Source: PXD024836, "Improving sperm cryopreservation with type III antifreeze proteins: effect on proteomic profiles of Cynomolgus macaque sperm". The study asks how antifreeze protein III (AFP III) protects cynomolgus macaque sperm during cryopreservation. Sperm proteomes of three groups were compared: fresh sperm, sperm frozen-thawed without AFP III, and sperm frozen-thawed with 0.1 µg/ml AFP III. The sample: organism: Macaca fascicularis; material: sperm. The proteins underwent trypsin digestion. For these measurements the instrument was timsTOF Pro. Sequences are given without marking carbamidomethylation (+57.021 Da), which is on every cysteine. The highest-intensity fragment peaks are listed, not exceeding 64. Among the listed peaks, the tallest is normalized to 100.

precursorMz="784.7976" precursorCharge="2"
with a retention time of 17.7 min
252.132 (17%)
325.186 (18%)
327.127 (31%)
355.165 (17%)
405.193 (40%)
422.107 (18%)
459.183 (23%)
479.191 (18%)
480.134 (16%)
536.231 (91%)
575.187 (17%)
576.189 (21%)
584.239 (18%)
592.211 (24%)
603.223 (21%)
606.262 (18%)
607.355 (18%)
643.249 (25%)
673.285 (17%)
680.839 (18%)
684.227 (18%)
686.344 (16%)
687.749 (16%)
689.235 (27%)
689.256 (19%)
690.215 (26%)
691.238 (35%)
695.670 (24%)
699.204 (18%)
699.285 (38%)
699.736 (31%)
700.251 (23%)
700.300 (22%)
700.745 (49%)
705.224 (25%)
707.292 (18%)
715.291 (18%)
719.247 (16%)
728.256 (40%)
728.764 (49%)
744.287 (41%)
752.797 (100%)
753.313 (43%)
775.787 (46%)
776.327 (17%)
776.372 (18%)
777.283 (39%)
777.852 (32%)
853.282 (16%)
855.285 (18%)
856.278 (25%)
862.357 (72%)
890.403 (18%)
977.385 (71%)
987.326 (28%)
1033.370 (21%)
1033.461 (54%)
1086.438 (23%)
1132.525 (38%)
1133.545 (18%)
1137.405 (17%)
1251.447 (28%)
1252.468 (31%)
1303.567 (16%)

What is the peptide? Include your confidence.
IGM(ox)NCDYYMEEK 99%

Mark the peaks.
405.193: y3, 536.231: y4, 575.187: b5-17, 592.211: b5, 689.235: b6-18, 690.215: b6-17, 691.238: y10-17^2, 699.285: y5, 699.736: y10^2, 719.247: y11-18^2, 728.256: y11^2, 728.764: y11^2 M+1, 752.797: p-64^2, 775.787: p-18^2, 853.282: b7-17, 862.357: y6, 977.385: y7, 1033.370: b8, 1137.405: y8, 1251.447: y9

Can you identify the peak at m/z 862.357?
For m/z 862.357, the assignment is y6: the last 6 residues (YYMEEK), charge 1+.

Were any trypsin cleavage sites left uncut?
None.

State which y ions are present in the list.
y3, y4, y5, y6, y7, y8, y9, y10 and y11.

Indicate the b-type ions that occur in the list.
b5 and b8.